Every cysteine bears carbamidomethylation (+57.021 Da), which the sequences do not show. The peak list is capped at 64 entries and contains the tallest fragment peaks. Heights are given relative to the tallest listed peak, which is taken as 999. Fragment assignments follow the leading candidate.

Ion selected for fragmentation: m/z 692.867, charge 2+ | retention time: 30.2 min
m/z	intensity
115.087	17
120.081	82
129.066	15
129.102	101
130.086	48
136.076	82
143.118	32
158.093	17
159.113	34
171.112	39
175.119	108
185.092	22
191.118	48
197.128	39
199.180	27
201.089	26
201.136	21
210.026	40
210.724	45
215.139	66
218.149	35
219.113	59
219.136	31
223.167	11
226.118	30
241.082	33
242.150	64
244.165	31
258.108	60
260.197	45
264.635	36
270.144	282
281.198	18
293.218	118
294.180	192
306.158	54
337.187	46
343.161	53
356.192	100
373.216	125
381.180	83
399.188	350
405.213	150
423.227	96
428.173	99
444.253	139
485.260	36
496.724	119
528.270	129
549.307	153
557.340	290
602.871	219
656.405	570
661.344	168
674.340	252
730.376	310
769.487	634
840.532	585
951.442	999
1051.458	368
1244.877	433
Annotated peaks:
* 175.119 = y1 +R
* 373.216 = y3 +PT
* 444.253 = y4 +A
* 557.340 = y5 +L
* 656.405 = y6 +V
* 769.487 = y7 +L
* 840.532 = y8 +A
* 129.066 = b2 +AG
* 158.093 = y1-NH3
* 356.192 = y3-NH3
* 270.144 = int. APT
Likeliest peptide: AGDGPM[Oxidation]ALVLAPTR, firm
Mods: oxidation on M6
Protein: RNA helicase (CHLRE_03g158750v5, A0A2K3DW82)
Position in protein: 191-204
Taxon: Chlamydomonas reinhardtii
Order taken from the database: A1-G2, D3-M6, P12-T13

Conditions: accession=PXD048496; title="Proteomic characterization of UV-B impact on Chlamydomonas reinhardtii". The sample derives from Chlamydomonas reinhardtii. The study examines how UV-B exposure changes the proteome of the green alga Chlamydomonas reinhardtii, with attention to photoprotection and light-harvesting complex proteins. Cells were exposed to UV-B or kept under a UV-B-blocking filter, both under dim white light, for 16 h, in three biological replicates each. Sample conditions: material: cells, membrane-enriched pellet; treatment: UV-B; time: 16 h; medium: High Salt Medium. The enzyme used for digestion was trypsin. The data come from Q Exactive HF.